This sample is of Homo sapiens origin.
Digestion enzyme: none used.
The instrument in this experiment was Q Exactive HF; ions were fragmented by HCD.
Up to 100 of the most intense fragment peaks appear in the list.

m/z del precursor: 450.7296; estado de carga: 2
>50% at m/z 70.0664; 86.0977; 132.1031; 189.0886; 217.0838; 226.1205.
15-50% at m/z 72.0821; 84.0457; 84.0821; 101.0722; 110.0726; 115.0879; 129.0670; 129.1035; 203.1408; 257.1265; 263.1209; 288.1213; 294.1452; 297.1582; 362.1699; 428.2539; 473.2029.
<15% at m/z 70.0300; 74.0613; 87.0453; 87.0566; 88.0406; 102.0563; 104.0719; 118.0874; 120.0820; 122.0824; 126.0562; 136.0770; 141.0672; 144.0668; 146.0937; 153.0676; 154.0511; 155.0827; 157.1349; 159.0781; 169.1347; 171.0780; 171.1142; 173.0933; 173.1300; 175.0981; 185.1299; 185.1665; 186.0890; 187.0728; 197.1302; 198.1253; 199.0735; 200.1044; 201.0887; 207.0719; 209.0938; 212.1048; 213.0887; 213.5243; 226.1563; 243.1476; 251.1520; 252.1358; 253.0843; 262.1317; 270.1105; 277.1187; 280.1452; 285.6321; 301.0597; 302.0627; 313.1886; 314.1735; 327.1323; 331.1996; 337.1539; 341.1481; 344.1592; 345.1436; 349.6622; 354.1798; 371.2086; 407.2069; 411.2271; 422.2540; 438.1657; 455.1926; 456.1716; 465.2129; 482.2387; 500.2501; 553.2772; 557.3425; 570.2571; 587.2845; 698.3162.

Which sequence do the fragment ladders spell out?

The 2+ precursor ion, m/z 450.7296, has neutral mass 899.445 Da.

y series | from C-terminus | start H2O + H+ (19.018):
y1 132.1031: +113.0853 = L/I
y2 203.1408: +71.0377 = A
y3 331.1996: +128.0588 = Q
y4 428.2539: +97.0543 = P
Last y -> MH+ (whole peptide): 472.20 = unidentified residues

The b series is read from the N-terminus and starts from a proton (1.007):
b2 217.0838: +216.0765 = a gap consistent with C + L/I, or D + T, or E + S
b3 288.1213: +71.0375 = A
b4 345.1436: +57.0223 = G
b5 473.2029: +128.0593 = Q
b6 570.2571: +97.0542 = P
b7 698.3162: +128.0591 = Q
From the last b ion up to MH+ less water: 184.13 = a gap consistent with A + L/I

Reading, N- to C-terminus: <gap 216.0765>AGQPQAL (unresolved stretches are given as masses). L is written for L/I.

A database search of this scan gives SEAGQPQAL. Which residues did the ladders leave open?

Gap 216.0765 -> SE (216.075)
Whole peptide: calculated 899.435 Da, measured 899.445.

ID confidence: probable
Fragment matches: 70.0664 is immonium P; 84.0457 is immonium E-H2O; 86.0977 is immonium L/I; 101.0722 is immonium Q; 102.0563 is immonium E; 129.0670 is internal AG; 132.1031 is y1; 173.0933 is internal EA-CO; 185.1299 is y2-H2O; 186.0890 is internal GQ; 189.0886 is a2; 198.1253 is internal QP-CO; 199.0735 is b2-H2O; 200.1044 is internal QA; 201.0887 is internal EA; 203.1408 is y2; 217.0838 is b2; 226.1205 is internal QP; 257.1265 is internal AGQ; 270.1105 is b3-H2O; 288.1213 is b3; 297.1582 is internal PQA; 313.1886 is y3-H2O; 314.1735 is y3-NH3; 327.1323 is b4-H2O; 331.1996 is y3; 345.1436 is b4; 354.1798 is internal QPQ; 411.2271 is y4-NH3; 428.2539 is y4; 455.1926 is b5-H2O; 456.1716 is b5-NH3; 473.2029 is b5; 570.2571 is b6; 698.3162 is b7